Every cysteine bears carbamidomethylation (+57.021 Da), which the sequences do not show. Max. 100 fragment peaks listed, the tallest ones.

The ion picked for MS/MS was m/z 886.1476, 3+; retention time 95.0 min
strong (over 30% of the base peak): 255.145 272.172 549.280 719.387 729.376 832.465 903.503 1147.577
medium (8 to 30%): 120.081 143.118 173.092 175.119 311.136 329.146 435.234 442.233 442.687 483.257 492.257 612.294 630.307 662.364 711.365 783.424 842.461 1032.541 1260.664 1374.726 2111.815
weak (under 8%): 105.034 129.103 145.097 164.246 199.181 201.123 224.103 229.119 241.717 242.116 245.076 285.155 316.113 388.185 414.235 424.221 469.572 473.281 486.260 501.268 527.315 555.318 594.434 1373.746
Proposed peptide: TAASGIEVIPSGSILLDEALGIGGYPR 99%
Mass error: +3.4 ppm
Matched intensity: 83%
Neutral mass: 2655.421 Da
Order not shown by the fragments: T1-A2, A3-G5, P10-I14
Matched peaks: 175.119 y1+; 272.172 y2+; 435.234 y3+; 492.257 y4+; 549.280 y5+; 662.364 y6+; 719.387 y7+; 832.465 y8+; 903.503 y9+; 1032.541 y10+; 1147.577 y11+; 1260.664 y12+; 1373.746 y13+; 173.092 b2+; 388.185 b5+; 501.268 b6+; 630.307 b7+; 729.376 b8+; 842.461 b9+; 255.145 y2-NH3+; 483.257 b6-H2O+; 612.294 b7-H2O+; 711.365 b8-H2O+; 145.097 a2+; 201.123 int SI; 224.103 int PSG-H2O; 229.119 int EV; 242.116 int PSG; 245.076 int DE; 285.155 int GIGG; 316.113 int DEA; 329.146 int PSGS; 442.233 int PSGSI; 555.318 int PSGSIL

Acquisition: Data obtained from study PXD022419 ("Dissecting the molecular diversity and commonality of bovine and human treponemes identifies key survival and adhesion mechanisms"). Recorded for this sample: organism: Treponema sp. T19; material: cell pellet. Enzymatic digestion was performed using trypsin. MS used: Q Exactive.